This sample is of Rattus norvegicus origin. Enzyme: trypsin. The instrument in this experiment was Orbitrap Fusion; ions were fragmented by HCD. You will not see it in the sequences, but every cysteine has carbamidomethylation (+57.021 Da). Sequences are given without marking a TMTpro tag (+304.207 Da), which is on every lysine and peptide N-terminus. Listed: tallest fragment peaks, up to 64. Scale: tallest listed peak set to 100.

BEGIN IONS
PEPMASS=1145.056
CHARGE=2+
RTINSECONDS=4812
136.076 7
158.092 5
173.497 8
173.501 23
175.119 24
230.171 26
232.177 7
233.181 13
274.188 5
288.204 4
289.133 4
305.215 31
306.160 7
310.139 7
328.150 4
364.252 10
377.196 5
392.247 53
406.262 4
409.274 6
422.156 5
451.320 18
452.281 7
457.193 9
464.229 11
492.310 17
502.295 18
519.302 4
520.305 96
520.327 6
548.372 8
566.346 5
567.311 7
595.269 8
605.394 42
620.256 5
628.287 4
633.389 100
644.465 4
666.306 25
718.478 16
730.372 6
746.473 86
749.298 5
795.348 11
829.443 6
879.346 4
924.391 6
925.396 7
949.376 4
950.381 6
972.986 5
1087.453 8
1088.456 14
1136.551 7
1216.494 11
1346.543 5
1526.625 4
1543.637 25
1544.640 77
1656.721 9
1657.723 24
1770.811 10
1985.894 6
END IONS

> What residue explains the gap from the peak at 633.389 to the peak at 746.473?
The residue mass of leucine or isoleucine (L/I) is 113.084, which matches the gap of 113.084.

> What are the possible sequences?
1) SQILPTEEYEEAMSAMR (high, 99%)

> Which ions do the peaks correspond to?
175.119	y1
306.160	y2
377.196	y3
464.229	y4
595.269	y5
666.306	y6
795.348	y7
924.391	y8
1087.453	y9
1216.494	y10
1543.637	y13
1656.721	y14
392.247	b1
520.305	b2
633.389	b3
746.473	b4
158.092	y1-NH3
289.133	y2-NH3
1526.625	y13-NH3
502.295	b2-H2O
364.252	a1
492.310	a2
605.394	a3
718.478	a4
1136.551	precursor-NH3++
310.139	int. PTE-H2O
328.150	int. PTE
422.156	int. EEY
457.193	int. PTEE
620.256	int. PTEEY
749.298	int. PTEEYE
136.076	Imm-Y
305.215	intact tag
925.396	y8 isotope

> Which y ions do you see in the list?
y1, y2, y3, y4, y5, y6, y7, y8, y9, y10, y13 and y14.

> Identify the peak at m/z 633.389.
mz=633.389; ion=b3; description=the first 3 residues (SQI), charge 1+